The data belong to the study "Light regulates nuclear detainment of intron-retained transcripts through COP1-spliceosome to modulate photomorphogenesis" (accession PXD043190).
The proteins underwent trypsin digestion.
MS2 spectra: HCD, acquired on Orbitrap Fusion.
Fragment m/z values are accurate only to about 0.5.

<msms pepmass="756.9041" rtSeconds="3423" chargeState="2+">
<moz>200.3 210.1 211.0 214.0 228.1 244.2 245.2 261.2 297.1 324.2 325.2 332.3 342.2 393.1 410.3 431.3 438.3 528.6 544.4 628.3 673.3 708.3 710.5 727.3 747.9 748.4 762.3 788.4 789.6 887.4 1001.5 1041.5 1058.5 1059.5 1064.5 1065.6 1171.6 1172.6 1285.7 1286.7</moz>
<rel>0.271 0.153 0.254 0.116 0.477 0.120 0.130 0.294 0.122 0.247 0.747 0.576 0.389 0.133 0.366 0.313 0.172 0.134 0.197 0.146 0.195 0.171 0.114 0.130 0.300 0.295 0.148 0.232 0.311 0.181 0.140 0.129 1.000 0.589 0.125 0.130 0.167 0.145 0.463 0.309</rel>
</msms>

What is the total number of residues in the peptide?
14 amino acid residues.

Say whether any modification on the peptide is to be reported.
None.

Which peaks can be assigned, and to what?
261.2 y2; 332.3 y3; 431.3 y4; 544.4 y5; 673.3 y6; 788.4 y7; 887.4 y8; 1001.5 y9; 1058.5 y10; 1171.6 y11; 1285.7 y12; 228.1 b2; 342.2 b3; 244.2 y2-NH3; 1041.5 y10-NH3; 210.1 b2-H2O; 211.0 b2-NH3; 324.2 b3-H2O; 325.2 b3-NH3; 438.3 b4-NH3; 708.3 b7-NH3; 1064.5 b10-H2O; 1065.6 b10-NH3; 747.9 p-H2O(2+); 1059.5 y10 isotope; 1172.6 y11 isotope; 1286.7 y12 isotope

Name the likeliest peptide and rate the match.
- QVNIGNVDELVANK 99%

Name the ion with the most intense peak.
That peak, m/z 1058.5, is y10: the last 10 residues (GNVDELVANK), charge 1+.

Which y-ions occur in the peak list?
y2, y3, y4, y5, y6, y7, y8, y9, y10, y11 and y12.

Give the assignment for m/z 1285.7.
The ion at m/z 1285.7 is y12, corresponding to the last 12 residues (NIGNVDELVANK), charge 1+.

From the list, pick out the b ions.
b2 and b3.